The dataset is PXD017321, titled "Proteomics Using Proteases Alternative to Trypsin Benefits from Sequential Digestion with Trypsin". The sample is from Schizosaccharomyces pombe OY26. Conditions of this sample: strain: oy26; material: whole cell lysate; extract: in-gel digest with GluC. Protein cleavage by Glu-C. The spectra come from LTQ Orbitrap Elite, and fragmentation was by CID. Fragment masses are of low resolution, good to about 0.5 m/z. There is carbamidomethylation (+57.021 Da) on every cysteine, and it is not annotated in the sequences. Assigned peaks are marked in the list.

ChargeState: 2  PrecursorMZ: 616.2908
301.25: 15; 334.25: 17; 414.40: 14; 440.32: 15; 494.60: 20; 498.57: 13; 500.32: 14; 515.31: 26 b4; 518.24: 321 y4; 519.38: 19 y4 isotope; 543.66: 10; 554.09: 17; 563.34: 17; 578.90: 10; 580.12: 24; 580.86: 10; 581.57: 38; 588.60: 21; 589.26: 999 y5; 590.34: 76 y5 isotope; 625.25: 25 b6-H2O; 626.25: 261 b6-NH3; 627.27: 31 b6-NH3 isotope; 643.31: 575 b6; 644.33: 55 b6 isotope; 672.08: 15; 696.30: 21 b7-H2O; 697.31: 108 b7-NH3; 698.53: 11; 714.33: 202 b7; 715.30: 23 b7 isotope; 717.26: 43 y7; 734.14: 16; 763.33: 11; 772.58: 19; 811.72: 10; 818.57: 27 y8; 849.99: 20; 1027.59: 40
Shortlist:
1) WNITGAAPSEW [confident, 99%]
Precursor error: +0.1 ppm
Protein's organism: Schizosaccharomyces pombe
Specificity: one end was not made by the enzyme
Residues the ladder does not order: W1-I3, G5-A6, P8-W11